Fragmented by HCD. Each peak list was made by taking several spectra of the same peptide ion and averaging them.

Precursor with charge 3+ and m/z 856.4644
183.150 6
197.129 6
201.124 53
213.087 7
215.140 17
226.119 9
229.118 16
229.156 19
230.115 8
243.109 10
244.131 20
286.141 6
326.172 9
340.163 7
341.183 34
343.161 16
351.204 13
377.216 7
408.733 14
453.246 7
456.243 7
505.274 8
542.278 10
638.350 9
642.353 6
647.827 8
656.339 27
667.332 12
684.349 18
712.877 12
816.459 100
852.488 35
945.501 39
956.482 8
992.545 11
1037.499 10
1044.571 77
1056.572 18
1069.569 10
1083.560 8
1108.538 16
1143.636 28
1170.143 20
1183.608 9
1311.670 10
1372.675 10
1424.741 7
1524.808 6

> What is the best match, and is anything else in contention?
DIGGLETNRINQLVVEPTLQTTR (near certain)

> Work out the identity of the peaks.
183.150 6 none
197.129 6 internal-TL-H2O
201.124 53 a2
213.087 7 none
215.140 17 internal-TL
226.119 9 none
229.118 16 b2
229.156 19 none
230.115 8 internal-QT
243.109 10 internal-NQ
244.131 20 none
286.141 6 b3
326.172 9 internal-VEP
340.163 7 none
341.183 34 none
343.161 16 b4
351.204 13 y6-H2O²⁺
377.216 7 y3
408.733 14 y7²⁺
453.246 7 none
456.243 7 b5
505.274 8 y4
542.278 10 none
638.350 9 none
642.353 6 internal-PTLQTT
647.827 8 b12-NH3²⁺
656.339 27 b12²⁺
667.332 12 none
684.349 18 none
712.877 12 b13²⁺
816.459 100 y7
852.488 35 none
945.501 39 y8
956.482 8 b9
992.545 11 none
1037.499 10 none
1044.571 77 y9
1056.572 18 y18²⁺
1069.569 10 b10
1083.560 8 none
1108.538 16 none
1143.636 28 y10
1170.143 20 y21²⁺
1183.608 9 b11
1311.670 10 b12
1372.675 10 none
1424.741 7 b13
1524.808 6 none